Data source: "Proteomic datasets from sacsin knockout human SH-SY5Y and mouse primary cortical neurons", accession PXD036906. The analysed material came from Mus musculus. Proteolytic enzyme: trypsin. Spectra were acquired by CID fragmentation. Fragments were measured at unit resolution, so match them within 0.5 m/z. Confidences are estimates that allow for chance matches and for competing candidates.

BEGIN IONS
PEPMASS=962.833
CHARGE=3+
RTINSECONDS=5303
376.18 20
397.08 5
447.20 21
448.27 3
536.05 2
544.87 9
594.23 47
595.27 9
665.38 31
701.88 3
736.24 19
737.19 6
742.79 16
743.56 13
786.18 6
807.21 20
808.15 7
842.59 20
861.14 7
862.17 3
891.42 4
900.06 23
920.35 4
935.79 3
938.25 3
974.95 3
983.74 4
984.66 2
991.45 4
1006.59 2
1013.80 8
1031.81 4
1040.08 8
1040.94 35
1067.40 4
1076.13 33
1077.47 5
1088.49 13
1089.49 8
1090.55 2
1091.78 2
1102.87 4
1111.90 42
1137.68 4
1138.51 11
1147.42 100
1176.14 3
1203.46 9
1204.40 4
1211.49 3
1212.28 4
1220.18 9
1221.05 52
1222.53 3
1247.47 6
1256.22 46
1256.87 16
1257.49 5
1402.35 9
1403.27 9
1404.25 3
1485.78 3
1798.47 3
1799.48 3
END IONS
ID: DYTRPDLPSGDGQPALDPAIAAAFAK(tmt)
Conf.: 0.99
Modifications: a TMT 6/10/11-plex tag on K26
Formula: C126[13C]4H201N32[15N]O41
Calculated mass: 2885.4762 Da
Explained intensity: 84%
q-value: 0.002
Protein match: Polypyrimidine tract-binding protein 2 (Ptbp2, Q91Z31)
Residues: 271-296
Organism: Mus musculus
Order taken from the database: D1-R4, P5-L7, P8-Q13, P14-L16
Ion assignments: y1 at 376.18, y2 at 447.20, y2 M+1 at 448.27, b4 at 536.05, y9 2+ at 544.87, y3 at 594.23, y3 M+1 at 595.27, y4 at 665.38, b13 2+ at 701.88, y5 at 736.24, y5 M+1 at 737.19, y13 2+ at 742.79, y6 or y14 2+ at 807.21, b16 2+ at 842.59, b7 at 861.14, b7 M+1 at 862.17, b17 2+ at 900.06, y7 at 920.35, b19-H2O 2+ at 974.95, b19 2+ at 983.74, y8 at 991.45, y19 2+ at 1013.80, b20 2+ at 1040.94, b21 2+ at 1076.13, y9 at 1088.49, y9 M+1 at 1089.49, b22 2+ at 1111.90, b23-NH3 2+ or b23-H2O 2+ at 1138.51, b23 2+ at 1147.42, y22 2+ at 1176.14, y10 at 1203.46, y10 M+1 at 1204.40, b24-H2O 2+ at 1211.49, b24 2+ at 1221.05, b25 2+ at 1256.22, b12-NH3 at 1257.49, b13 at 1402.35, b13 M+1 at 1403.27, b17 at 1798.47, b17 M+1 at 1799.48